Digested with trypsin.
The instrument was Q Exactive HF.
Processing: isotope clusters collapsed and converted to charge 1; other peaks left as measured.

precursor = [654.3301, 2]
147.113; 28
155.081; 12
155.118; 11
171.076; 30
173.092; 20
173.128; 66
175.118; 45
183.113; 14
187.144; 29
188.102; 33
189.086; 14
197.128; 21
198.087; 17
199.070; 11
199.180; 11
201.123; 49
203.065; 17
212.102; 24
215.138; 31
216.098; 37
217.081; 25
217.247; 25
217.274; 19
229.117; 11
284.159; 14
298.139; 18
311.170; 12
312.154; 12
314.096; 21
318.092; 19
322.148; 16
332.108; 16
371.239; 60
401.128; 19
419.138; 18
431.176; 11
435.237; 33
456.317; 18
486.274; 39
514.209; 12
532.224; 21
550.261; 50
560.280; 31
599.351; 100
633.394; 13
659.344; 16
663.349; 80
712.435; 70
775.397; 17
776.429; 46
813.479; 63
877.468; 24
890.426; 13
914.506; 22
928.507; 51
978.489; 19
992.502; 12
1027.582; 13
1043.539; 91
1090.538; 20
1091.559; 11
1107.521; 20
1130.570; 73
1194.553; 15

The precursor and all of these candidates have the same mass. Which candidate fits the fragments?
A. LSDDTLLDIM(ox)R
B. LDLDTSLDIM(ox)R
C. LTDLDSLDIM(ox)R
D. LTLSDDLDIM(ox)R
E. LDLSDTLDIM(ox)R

LSDDTLLDIM(ox)R, option A.

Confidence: 0.99
Fragment annotation:
a2 173.128
y1 175.118
b2-H2O 183.113
b2 201.123
b3-H2O 298.139
int DDT-H2O 314.096
int SDD 318.092
y2 322.148
int DDT 332.108
y3-CH4SO 371.239
int SDDT 419.138
b4 431.176
y3 435.237
b5-H2O 514.209
b5 532.224
y4 550.261
y5-CH4SO 599.351
y5 663.349
y6-CH4SO 712.435
y6 776.429
y7-CH4SO 813.479
y7 877.468
y8-CH4SO 928.507
y8 992.502
y9 1107.521
y10-CH4SO 1130.570
y10 1194.553